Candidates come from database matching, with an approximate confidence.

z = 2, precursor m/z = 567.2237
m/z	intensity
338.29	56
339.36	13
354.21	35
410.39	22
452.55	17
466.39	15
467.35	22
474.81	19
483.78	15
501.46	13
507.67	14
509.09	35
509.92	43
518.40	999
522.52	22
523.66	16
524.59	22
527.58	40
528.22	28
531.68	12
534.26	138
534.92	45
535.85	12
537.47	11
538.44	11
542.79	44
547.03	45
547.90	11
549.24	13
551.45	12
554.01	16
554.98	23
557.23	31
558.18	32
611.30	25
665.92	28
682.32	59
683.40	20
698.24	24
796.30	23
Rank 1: S(+79.97)FHASGEYR [0.99]
Intensity explained: 62% | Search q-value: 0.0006 | Stretches of unproven order: S1-F2, S5-G6, Y8-R9
Marked peaks: 338.29 = y2, 467.35 = y3, 611.30 = y5, 682.32 = y6, 410.39 = y7²⁺, 796.30 = b7, 354.21 = b3-H3PO4, 698.24 = b7-H3PO4, 518.40 = precursor-H3PO4²⁺, 683.40 = y6 13C

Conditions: The sample derives from Arabidopsis thaliana. The sample: material: guard cell protoplasts; extract: phosphopeptides (HAMMOC enrichment). Digestion protease: trypsin. Spectra from LTQ Orbitrap. Fragment tolerance: 0.5 m/z.